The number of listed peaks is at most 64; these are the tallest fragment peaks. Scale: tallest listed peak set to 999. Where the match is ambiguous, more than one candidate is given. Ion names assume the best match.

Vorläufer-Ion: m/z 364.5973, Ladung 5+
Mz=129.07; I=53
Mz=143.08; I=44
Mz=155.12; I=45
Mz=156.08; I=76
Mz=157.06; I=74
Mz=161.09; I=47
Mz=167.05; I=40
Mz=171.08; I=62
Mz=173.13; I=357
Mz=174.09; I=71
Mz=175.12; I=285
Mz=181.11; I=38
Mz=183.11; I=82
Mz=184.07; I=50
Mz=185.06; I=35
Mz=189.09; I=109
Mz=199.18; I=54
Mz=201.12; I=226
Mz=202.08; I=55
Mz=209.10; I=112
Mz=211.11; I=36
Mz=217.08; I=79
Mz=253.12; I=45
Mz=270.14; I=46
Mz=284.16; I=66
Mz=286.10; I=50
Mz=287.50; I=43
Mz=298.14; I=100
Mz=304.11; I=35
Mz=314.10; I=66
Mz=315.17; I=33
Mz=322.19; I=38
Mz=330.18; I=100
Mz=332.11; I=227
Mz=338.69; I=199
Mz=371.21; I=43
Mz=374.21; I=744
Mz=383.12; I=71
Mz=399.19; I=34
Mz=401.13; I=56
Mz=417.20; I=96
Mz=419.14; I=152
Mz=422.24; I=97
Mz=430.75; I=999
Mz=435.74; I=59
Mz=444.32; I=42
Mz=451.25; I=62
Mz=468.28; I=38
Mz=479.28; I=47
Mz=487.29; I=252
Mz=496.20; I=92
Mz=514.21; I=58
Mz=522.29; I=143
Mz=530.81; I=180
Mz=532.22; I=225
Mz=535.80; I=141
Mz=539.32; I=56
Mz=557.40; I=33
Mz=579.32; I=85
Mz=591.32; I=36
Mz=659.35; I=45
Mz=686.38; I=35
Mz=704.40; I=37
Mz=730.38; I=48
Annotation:
175.12 y1
468.28 y3
539.32 y4
338.69 y5++
374.21 y6++
430.75 y7++
287.50 y7+++
487.29 y8++
530.81 y9++
201.12 b2
417.20 b4
532.22 b5
451.25 y3-NH3
522.29 y4-NH3
659.35 y5-NH3
330.18 y5-NH3++
730.38 y6-NH3
422.24 y7-NH3++
579.32 y10-NH3++
183.11 b2-H2O
284.16 b3-H2O
399.19 b4-H2O
514.21 b5-H2O
173.13 a2
161.09 ST-CO internal
171.08 ST-H2O internal
174.09 NS-CO internal
181.11 AH-CO internal
184.07 NS-H2O internal
189.09 ST internal
202.08 NS internal
209.10 AH internal
217.08 TD internal
286.10 STD-H2O internal
304.11 STD internal
314.10 TDD-H2O internal
315.17 LNS internal
322.19 IAH internal
332.11 TDD internal
419.14 STDD internal
Candidate sequences:
#1 LSTDDLNSLIAHAHRR - 99%
Mods: none
Elemental formula: C76H127N27O25
Theoretical neutral mass: 1817.9496 Da
Mass error: +0.3 ppm
From protein: MICOS complex subunit MIC60 (IMMT, Q16891)
Protein positions: 396-411
Organism: Homo sapiens
Neutral mass: 1817.950 Da
Stretches of unproven order: L1-S2, T3-D4, L6-N7, H14-R15

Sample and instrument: The sample originates from Homo sapiens. Recorded for this sample: material: high-grade serous ovarian tumour tissue; clinical group: high-grade serous ovarian cancer. Digest: trypsin. Fragmented by HCD.